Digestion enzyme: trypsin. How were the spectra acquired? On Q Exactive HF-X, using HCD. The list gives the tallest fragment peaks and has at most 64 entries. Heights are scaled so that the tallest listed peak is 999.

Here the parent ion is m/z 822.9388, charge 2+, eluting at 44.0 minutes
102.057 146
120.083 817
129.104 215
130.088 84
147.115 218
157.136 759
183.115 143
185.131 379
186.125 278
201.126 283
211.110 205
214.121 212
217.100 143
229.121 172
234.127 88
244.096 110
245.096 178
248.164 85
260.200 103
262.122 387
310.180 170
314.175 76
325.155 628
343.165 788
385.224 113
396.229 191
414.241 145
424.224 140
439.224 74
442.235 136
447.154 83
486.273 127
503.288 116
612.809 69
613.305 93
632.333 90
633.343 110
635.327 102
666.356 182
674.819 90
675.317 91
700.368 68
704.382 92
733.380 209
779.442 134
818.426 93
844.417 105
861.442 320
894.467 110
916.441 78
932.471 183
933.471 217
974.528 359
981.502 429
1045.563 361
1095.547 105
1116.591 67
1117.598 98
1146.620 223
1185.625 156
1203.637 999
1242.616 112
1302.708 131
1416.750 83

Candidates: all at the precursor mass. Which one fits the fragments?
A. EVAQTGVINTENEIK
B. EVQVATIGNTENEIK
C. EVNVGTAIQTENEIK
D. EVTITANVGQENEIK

Answer: C

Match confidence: near certain, 99%
Peak identities: 102.06 a1; 129.10 y1-H2O; 130.09 y1-NH3; 147.12 y1; 157.14 AI-CO internal; 185.13 AI internal; 186.13 VN-CO internal; 201.13 a2; 211.11 b2-H2O; 214.12 VN internal; 229.12 b2; 244.10 EN internal; 260.20 y2; 325.16 b3-H2O; 343.17 b3; 414.24 a4; 424.22 b4-H2O; 442.24 b4; 503.29 y4; 632.33 y5; 700.37 y13-NH3(2+); 733.38 y6; 844.42 y7-NH3; 861.44 y7; 974.53 y8; 1045.56 y9; 1146.62 y10; 1185.63 y11-H2O; 1203.64 y11; 1302.71 y12; 1416.75 y13